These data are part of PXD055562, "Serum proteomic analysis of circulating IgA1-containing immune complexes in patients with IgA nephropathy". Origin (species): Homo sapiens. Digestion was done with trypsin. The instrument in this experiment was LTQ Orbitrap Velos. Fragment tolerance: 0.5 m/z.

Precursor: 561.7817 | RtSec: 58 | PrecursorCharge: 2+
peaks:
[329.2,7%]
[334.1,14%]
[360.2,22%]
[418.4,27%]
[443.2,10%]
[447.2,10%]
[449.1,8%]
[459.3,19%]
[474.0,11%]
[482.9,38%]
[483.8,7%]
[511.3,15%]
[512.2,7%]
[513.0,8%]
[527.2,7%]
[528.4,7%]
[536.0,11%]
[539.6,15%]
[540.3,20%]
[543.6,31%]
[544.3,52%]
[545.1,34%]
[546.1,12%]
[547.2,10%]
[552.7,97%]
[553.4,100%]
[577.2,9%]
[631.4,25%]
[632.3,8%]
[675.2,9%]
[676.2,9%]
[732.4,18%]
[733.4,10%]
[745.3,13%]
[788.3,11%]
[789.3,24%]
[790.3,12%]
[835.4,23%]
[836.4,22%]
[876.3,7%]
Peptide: TGECTATVGKR
Estimated probability: 0.99
Lower-ranked matches: none found
PTMs: none | Matched intensity: 39% | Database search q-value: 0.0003 | Protein: Kininogen-1 (KNG1, P01042) | Residues: 104-114 | Species: Homo sapiens | Observed mass: 1121.549 Da | Peptide ends: one end was not made by the enzyme
Identified fragments:
y3: 360.2
y8(2+): 418.4
y4: 459.3
y9(2+): 482.9
y10(2+): 511.3
precursor-H2O(2+): 552.7
y6: 631.4
y6+i: 632.3
y7: 732.4
y7+i: 733.4
b8-H2O: 745.3
y8: 835.4